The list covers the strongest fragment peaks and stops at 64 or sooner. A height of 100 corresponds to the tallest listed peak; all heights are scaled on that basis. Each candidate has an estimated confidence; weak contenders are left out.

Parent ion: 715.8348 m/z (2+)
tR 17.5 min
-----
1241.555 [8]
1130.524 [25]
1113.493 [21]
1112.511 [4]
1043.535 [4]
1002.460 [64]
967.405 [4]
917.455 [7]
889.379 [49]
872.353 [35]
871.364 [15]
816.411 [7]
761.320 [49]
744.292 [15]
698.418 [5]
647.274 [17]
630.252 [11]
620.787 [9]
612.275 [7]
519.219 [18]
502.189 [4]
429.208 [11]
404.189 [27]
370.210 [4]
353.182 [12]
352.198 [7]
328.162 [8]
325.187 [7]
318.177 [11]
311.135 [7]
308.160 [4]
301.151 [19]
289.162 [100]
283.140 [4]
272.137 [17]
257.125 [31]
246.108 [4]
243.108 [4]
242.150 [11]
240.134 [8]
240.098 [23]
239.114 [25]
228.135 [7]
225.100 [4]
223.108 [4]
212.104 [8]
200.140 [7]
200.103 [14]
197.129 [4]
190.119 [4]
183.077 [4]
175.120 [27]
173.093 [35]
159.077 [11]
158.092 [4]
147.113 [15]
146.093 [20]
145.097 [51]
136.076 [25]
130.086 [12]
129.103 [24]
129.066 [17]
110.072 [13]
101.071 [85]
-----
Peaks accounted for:
175.120 → y1 +R
289.162 → y2 +N
404.189 → y3 +D
519.219 → y4 +D
647.274 → y5 +Q
761.320 → y6 +N
889.379 → y7 +Q
1002.460 → y8 +L
1130.524 → y9 +Q
173.093 → b2 +TA
301.151 → b3 +Q
429.208 → b4 +Q
158.092 → y1-NH3
272.137 → y2-NH3
502.189 → y4-NH3
630.252 → y5-NH3
744.292 → y6-NH3
871.364 → y7-H2O
872.353 → y7-NH3
1112.511 → y9-H2O
1113.493 → y9-NH3
1241.555 → y10-NH3
620.787 → y10-H2O 2+
283.140 → b3-H2O
145.097 → a2
200.103 → internal AQ
242.150 → internal QL
243.108 → internal QN
257.125 → internal QQ
328.162 → internal AQQ
370.210 → internal QQL
101.071 → imm(Q)
ID: TAQQLQNQDDNR [99%]
Modifications: none; Backbone bonds with an ion: 10 of 11; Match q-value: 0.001; Precursor neutral mass: 1429.655 Da; Order taken from the database: T1-A2

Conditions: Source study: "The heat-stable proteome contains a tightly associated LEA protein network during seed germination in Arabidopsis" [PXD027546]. Source organism: Arabidopsis thaliana. The study follows Arabidopsis seed germination over 72 hours, from dry seed through 24, 36, 48, 60 and 72 hours after imbibition. It focuses on the heat-stable proteome, including late embryogenesis abundant proteins, alongside primary metabolites. Three biological replicates per time point were used for proteomics. Heat-stable protein fraction (95 °C, 10 min); filter-aided urea digestion with trypsin/Lys-C; C18 desalting; nanoLC on a PepMap C18 25 cm column with a 120 min gradient; Q Exactive HF, data-dependent top-10 positive-mode acquisition. Sample conditions: strain: Col-0; genotype: wild type; extract: heat-stable protein fraction. Peptides were generated by digestion with trypsin. Mass spectrometer Q Exactive HF, fragmentation HCD.